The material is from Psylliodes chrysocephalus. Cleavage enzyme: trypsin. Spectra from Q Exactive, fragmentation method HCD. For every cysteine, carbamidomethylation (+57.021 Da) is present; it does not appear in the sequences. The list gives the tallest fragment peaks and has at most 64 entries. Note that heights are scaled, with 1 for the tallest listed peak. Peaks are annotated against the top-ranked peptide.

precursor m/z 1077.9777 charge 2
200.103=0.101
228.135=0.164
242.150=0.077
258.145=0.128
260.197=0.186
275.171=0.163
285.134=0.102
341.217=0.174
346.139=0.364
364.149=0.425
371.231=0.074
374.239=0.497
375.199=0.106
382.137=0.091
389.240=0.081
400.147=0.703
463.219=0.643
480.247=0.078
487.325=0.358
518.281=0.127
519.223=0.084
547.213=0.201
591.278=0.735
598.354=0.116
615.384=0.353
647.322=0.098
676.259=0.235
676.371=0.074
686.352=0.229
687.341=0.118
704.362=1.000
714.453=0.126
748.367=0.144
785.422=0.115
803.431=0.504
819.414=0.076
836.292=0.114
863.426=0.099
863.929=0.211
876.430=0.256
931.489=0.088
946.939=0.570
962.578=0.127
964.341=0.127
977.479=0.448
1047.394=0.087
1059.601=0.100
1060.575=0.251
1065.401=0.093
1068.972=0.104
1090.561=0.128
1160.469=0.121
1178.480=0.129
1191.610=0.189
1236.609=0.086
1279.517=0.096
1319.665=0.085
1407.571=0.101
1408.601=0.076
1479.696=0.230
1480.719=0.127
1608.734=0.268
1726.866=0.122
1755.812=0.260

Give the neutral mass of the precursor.
Mass (neutral) 2153.941 Da, computed as (m/z − 1.00728) × 2.

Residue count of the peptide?
Residues: 18.

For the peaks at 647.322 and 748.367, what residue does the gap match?
Here the gap is 101.045, a match for threonine (T) with its residue mass of 101.048.

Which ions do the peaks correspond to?
y2 at 260.197, internal HF at 285.134, y3-H2O at 371.231, b3-H2O at 382.137, y3 at 389.240, b3 at 400.147, y4 at 518.281, a4 at 519.223, b4 at 547.213, y5 at 647.322, b5 at 676.259, y6 at 748.367, y7 at 819.414, b6 at 836.292, y8 at 876.430, y16++ at 946.939, b7 at 964.341, y9 at 977.479, b8-H2O at 1047.394, b8 at 1065.401, p-H2O++ at 1068.972, y10 at 1090.561, b9-H2O at 1160.469, b9 at 1178.480, y11 at 1191.610, b10 at 1279.517, y12 at 1319.665, b12 at 1407.571, y13 at 1479.696, y14 at 1608.734, y15 at 1755.812

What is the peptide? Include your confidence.
MMHFECQTITGATEEEIK
Conf.: confident